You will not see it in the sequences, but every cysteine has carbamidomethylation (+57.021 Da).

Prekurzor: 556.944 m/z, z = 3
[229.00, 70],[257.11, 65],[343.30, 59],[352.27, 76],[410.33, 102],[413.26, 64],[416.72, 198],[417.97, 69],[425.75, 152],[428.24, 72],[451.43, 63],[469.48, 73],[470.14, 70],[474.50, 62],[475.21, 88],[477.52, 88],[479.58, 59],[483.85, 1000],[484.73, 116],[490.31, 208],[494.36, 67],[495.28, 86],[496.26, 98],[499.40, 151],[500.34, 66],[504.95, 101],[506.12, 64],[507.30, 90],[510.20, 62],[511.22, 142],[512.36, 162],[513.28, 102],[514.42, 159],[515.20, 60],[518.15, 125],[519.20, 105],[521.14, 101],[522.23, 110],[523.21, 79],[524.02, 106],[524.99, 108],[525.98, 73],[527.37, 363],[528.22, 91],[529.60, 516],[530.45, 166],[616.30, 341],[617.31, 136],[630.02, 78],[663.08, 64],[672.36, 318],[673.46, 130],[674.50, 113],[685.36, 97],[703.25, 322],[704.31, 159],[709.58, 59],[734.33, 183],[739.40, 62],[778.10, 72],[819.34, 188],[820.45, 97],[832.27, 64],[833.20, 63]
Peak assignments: 410.33 (b7²⁺ or b4-H2O), 425.75 (y7²⁺), 428.24 (b4), 483.85 (b8²⁺), 499.40 (y8²⁺), 507.30 (b5-H2O), 527.37 (b9²⁺), 616.30 (y5), 617.31 (y5 isotope), 672.36 (b6), 673.46 (b6 isotope), 703.25 (y6), 704.31 (y6 isotope), 819.34 (b7), 820.45 (b7 isotope)
Possible sequences:
1. RLTGPFFM[Oxidation]SPTNER	0.99
Formula: C73H113N21O22S | Cleavages seen: 5 of 13 | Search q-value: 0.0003 | Taxon: Trypanosoma cruzi | Neutral mass: 1667.810 Da

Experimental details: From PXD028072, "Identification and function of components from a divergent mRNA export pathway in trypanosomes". The sample was sourced from Trypanosoma cruzi Dm28c. Cleavage enzyme: trypsin. Measured on LTQ Orbitrap XL ETD. Fragments were measured at unit resolution, so match them within 0.5 m/z.